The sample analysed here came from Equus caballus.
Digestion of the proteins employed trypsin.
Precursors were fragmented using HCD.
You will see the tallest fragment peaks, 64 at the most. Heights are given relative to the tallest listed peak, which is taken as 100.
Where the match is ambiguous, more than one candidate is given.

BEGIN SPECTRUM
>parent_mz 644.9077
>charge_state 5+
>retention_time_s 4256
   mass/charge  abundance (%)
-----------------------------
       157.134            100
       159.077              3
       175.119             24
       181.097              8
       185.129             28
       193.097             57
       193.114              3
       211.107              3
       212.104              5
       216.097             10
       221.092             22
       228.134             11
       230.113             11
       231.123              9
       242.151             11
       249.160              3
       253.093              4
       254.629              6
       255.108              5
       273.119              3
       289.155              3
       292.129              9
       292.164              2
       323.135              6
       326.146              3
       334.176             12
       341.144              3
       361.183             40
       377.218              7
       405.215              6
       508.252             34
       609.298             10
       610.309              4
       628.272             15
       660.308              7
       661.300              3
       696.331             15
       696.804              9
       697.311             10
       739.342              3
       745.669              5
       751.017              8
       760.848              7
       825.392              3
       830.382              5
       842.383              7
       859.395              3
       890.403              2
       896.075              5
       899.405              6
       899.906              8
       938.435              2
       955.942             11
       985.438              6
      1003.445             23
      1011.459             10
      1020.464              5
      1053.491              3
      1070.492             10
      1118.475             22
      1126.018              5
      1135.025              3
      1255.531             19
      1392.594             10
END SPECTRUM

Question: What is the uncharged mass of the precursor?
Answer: By the relation M = (m/z − 1.00728) × 5, M is 3219.502 Da.

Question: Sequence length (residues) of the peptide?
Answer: The peptide is 28 residues long.

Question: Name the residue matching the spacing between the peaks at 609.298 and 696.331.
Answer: Observed 87.033, residue mass 87.032, matched to serine (S).

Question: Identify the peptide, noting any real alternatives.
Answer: AIGYLNTGYQTQLNYKHHDGSYSTFGER
Chance of being right: 0.99
Close rivals: none found

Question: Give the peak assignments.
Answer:
  175.12 y1
  361.18 y3
  181.10 y3^2
  508.25 y4
  254.63 y4^2
  609.30 y5
  696.33 y6
  859.40 y7
  1003.45 y9
  1118.48 y10
  1255.53 y11
  628.27 y11^2
  1392.59 y12
  696.80 y12^2
  760.85 y13^2
  842.38 y14^2
  899.41 y15^2
  955.94 y16^2
  1070.49 y18^2
  185.13 b2
  242.15 b3
  405.22 b4
  985.44 y9-H2O
  890.40 y15-H2O^2
  1011.46 y17-NH3^2
  1126.02 y19-NH3^2
  157.13 a2
  377.22 a4
  159.08 int TG
  193.10 int GY-CO
  212.10 int QT-H2O
  216.10 int NT
  221.09 int GY
  228.13 int LN
  230.11 int QT
  253.09 int HD
  255.11 int NTG-H2O
  273.12 int NTG
  292.13 int YQ
  292.16 int YK
  334.18 int IGY
  697.31 y12^2 isotope
  899.91 y15^2 isotope

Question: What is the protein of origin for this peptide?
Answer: Alpha-2-macroglobulin (A2M, F6RI47), residues 1007 to 1034.

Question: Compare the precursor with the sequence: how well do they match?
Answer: The theoretical m/z is 644.9075, which gives an error of +0.3 ppm.

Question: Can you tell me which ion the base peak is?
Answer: The signal at m/z 157.134 corresponds to a2, namely the first 2 residues (AI), charge 1+, minus CO.

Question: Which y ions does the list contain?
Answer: y1, y3, y4, y5, y6, y7, y9, y10, y11, y12, y13, y14, y15, y16 and y18.